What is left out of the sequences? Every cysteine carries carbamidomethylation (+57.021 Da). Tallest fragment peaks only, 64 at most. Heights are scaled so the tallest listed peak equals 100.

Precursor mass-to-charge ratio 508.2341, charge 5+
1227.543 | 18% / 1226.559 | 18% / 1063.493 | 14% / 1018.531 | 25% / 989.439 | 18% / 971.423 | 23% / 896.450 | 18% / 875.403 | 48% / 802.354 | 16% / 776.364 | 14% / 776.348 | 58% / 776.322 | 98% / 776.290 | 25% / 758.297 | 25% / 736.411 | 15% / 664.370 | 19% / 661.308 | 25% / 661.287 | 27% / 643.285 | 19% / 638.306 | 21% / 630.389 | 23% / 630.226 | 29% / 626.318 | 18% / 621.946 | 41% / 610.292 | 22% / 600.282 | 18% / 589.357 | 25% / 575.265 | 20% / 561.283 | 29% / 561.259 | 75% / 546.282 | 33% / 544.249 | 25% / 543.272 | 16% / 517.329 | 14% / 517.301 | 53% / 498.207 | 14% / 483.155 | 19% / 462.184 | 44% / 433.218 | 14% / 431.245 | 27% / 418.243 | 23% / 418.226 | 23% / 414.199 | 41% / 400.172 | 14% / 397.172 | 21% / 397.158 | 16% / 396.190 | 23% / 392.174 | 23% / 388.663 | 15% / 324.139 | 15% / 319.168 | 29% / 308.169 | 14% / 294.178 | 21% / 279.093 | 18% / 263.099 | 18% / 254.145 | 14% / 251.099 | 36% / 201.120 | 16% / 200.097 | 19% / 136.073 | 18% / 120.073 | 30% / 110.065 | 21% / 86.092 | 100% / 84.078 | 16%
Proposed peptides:
  QAVDFLSNEGHIYSTVDDDHFK | fairly high, 90%
PTMs: none; Error: -6.5 ppm; Share of listed intensity explained: 33%; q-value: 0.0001; Source protein: Replication protein A 32 kDa subunit (RPA2, P15927); Protein's organism: Homo sapiens; Measured neutral mass: 2536.134 Da
Marked peaks: 136.073 [Y immonium] | 294.178 [y2+] | 388.663 [y6++] | 396.190 [b4-H2O+] | 397.172 [b4-NH3+] | 414.199 [b4+] | 431.245 [y3+] | 544.249 [b5-NH3+] | 561.259 [b5+] | 621.946 [y16+++] | 643.285 [y5-H2O+] | 661.287 [y5+] | 661.308 [y11-H2O++] | 758.297 [y6-H2O+] | 776.322 [y6+] | 875.403 [y7+]

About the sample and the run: The sample was taken from Homo sapiens. The sample: strain: 414C2 induced pluripotent stem cell line; material: cells. Proteins were proteolysed with trypsin. Recorded on TripleTOF 5600.